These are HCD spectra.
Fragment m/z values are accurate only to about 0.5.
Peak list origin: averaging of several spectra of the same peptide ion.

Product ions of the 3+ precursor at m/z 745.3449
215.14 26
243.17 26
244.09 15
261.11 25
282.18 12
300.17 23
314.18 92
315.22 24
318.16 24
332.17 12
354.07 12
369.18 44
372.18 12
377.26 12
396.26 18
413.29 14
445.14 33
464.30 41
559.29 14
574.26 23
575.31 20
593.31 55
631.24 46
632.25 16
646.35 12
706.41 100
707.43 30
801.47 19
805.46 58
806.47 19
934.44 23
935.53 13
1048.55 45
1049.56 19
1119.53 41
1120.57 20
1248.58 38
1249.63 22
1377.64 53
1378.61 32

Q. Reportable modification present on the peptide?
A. Yes, modified as follows: cyclised carbamidomethylation on C1.

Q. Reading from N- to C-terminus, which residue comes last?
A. Lysine, i.e. K.

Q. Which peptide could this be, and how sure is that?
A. C(+39.99)VAMEGLIEEANEVIESTEK
Reliability: 0.99
Other contenders: none

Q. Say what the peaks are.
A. 706.41 y6, 314.18 b3, 805.46 y7, 593.31 y5, 1377.64 y12, 631.24 b6, 1048.55 y9, 464.30 y4, 1119.53 y10, 1248.58 y11, 445.14 b4, 1378.61 y12 iso1, 707.43 y6 iso1, 243.17 b2, 215.14 a2, 934.44 y8, 574.26 b5, 1249.63 y11 iso1, 1120.57 y10 iso1, 1049.56 y9 iso1, 806.47 y7 iso1, 632.25 b6 iso1, 935.53 y8 iso1, 377.26 y3

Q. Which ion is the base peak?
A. The annotation at m/z 706.41 is y6, which stands for the last 6 residues (IESTEK), charge 1+.

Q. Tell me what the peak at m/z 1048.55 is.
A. That peak, m/z 1048.55, is y9: the last 9 residues (NEVIESTEK), charge 1+.

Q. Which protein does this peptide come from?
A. Protein YciF (yciF, P21362), residues 75 to 94.